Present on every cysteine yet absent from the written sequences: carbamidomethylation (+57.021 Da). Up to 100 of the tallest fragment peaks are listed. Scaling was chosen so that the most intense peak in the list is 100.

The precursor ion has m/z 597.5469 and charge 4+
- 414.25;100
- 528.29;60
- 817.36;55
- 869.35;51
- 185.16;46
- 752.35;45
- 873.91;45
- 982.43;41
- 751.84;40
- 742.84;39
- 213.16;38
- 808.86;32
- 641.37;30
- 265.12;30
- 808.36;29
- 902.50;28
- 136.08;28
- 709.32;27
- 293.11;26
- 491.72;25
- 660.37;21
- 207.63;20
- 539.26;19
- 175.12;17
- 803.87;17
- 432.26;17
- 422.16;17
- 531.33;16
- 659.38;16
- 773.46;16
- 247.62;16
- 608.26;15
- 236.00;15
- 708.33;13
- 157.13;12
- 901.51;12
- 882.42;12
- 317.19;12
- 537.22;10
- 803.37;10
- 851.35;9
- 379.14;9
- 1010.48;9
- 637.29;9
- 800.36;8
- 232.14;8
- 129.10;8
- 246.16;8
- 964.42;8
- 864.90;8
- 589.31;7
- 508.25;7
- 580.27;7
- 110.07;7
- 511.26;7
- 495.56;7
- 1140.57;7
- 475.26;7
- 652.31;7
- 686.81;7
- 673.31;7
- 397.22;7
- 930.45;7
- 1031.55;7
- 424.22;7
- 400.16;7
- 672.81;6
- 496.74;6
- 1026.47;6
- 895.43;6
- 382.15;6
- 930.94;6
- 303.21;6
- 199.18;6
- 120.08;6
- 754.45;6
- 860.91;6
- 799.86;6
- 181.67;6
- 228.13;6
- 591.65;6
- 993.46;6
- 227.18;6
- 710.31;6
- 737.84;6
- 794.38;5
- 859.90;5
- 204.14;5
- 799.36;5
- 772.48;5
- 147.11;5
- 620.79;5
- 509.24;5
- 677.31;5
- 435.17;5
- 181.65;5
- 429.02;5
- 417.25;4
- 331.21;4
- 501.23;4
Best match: FDHHAPERPQEASMLLNPAAR, 0.99
Elemental formula: C103H159N33O31S
Monoisotopic mass: 2386.1600 Da
Bonds covered: 13 of 20
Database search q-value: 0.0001
Species: Mycobacterium tuberculosis
Observed mass: 2386.158 Da
Stretches of unproven order: F1-H3, P6-E11
Identified fragments: 175.12 y1 +R | 246.16 y2 +A | 317.19 y3 +A | 414.25 y4 +P | 207.63 y4(2+) | 528.29 y5 +N | 641.37 y6 +L | 400.16 b3 +FDH | 537.22 b4 +H | 608.26 b5 +A | 672.81 b11(2+) | 708.33 b12(2+) +A | 751.84 b13(2+) +S | 817.36 b14(2+) +M | 873.91 b15(2+) +L | 930.45 b16(2+) +L | 397.22 y4-NH3 | 511.26 y5-NH3 | 382.15 b3-H2O | 742.84 b13-H2O(2+) | 808.36 b14-H2O(2+) | 864.90 b15-H2O(2+) | 580.27 a5 | 110.07 Imm-H | 120.08 Imm-F | 673.31 b11(2+) M+1 | 752.35 b13(2+) M+1 | 808.86 b14-H2O(2+) M+1

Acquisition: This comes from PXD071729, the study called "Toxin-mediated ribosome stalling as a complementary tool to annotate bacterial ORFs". The biological source of the sample is Mycobacterium tuberculosis H37Rv. The proteins underwent trypsin digestion. The data come from Orbitrap Eclipse.